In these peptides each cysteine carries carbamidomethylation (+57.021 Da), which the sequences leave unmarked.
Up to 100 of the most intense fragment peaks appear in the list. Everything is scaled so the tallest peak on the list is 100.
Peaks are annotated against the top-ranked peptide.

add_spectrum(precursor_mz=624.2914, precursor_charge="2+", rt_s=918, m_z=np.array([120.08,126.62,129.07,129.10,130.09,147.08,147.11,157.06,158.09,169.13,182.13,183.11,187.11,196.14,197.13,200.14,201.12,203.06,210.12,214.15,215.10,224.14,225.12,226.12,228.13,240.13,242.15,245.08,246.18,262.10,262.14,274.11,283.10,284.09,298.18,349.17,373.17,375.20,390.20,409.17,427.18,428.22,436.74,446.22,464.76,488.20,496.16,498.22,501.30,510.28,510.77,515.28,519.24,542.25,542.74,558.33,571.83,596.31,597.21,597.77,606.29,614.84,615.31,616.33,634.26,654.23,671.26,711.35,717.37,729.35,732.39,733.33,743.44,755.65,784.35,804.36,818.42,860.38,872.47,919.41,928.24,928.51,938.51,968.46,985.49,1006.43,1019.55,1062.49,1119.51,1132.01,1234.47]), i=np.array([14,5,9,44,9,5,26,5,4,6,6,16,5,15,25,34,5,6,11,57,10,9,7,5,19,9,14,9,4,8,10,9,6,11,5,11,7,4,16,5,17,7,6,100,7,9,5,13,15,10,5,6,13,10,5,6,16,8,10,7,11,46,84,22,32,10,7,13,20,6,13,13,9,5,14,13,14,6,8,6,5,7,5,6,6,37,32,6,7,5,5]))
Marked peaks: y(1)-H2O+ at 129.07, y(1)+ at 147.08, a(2)+ at 214.15, b(2)-H2O+ at 224.14, b(2)-NH3+ at 225.12, b(2)+ at 242.15, y(2)-NH3+ at 245.08, y(2)+ at 262.10, y(3)-NH3+ at 373.17, y(3)+ at 390.20, b(4)-NH3+ at 427.18, b(5)-NH3+ at 498.22, y(4)+ at 519.24, b(10)-H2O++ at 542.25, b(10)-NH3++ at 542.74, b(6)-H2O+ at 596.31, y(5)+ at 634.26, y(6)+ at 733.33, y(7)+ at 804.36, y(8)+ at 919.41, b(9)-H2O+ at 968.46, y(9)+ at 1006.43, y(10)+ at 1119.51
Leading candidate: QISDAVDEKDQ
Match confidence: 0.99
Modifications: none | Elemental formula: C50H82N14O23 | Mass error: +0.4 ppm | Intensity explained: 26% | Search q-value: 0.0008 | Protein's organism: Caenorhabditis elegans

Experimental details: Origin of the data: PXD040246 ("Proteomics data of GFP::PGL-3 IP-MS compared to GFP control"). The sample was sourced from Caenorhabditis elegans. Conditions of this sample: material: embryos; treatment: heat stress (26 °C); extract: GFP-Trap immunoprecipitation. Digestion of the proteins employed trypsin. Instrument = Orbitrap Exploris 480; fragmentation = HCD.